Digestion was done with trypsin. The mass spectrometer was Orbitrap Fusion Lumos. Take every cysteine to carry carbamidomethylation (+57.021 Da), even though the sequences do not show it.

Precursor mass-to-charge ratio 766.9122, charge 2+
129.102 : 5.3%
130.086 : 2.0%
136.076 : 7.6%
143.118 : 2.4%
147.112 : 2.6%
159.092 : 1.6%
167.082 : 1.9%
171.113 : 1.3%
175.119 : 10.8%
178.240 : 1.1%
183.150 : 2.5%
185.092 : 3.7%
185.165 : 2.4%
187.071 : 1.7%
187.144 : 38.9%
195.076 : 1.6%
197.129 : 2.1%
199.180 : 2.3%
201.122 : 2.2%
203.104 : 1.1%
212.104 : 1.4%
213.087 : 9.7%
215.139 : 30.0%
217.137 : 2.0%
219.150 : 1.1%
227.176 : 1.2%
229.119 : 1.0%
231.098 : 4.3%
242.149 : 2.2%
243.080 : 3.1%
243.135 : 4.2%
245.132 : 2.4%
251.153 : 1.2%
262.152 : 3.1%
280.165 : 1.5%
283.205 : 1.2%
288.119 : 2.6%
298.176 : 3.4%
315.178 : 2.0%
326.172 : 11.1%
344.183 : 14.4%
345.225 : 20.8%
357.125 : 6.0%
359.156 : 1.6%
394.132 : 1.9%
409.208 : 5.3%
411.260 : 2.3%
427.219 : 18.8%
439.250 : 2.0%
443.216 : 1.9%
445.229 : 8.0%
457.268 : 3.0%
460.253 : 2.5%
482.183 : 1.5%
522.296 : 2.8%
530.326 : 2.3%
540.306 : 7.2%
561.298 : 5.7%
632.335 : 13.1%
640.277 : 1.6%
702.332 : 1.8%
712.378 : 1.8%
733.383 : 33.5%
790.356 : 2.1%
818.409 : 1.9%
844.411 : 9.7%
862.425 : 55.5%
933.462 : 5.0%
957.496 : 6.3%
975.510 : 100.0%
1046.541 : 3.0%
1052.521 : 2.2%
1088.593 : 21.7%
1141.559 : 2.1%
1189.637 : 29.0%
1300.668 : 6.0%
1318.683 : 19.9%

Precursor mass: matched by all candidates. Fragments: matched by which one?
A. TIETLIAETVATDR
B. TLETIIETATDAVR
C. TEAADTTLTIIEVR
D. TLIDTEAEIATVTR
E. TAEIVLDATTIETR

B; TLETIIETATDAVR. Matched b and y ions stand at 10 for A, 14 for B, 2 for C, 3 for D and 1 for E.

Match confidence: very high, 99%
Ions assigned:
143.118: int(AV-CO)
171.113: int(AV)
175.119: y1
187.071: int(DA)
187.144: a2
197.129: b2-H2O
199.180: int(II-CO)
203.104: int(ET-CO)
213.087: int(ET-H2O)
215.139: b2
227.176: int(II)
231.098: int(ET)
243.135: int(LE)
288.119: int(ATD)
326.172: b3-H2O
344.183: b3
345.225: y3
359.156: int(ATDA)
427.219: b4-H2O
445.229: b4
457.268: int(LETI)
460.253: y4
540.306: b5-H2O
561.298: y5
632.335: y6
733.383: y7
844.411: y8-H2O
862.425: y8
957.496: y9-H2O
975.510: y9
1088.593: y10
1189.637: y11
1300.668: y12-H2O
1318.683: y12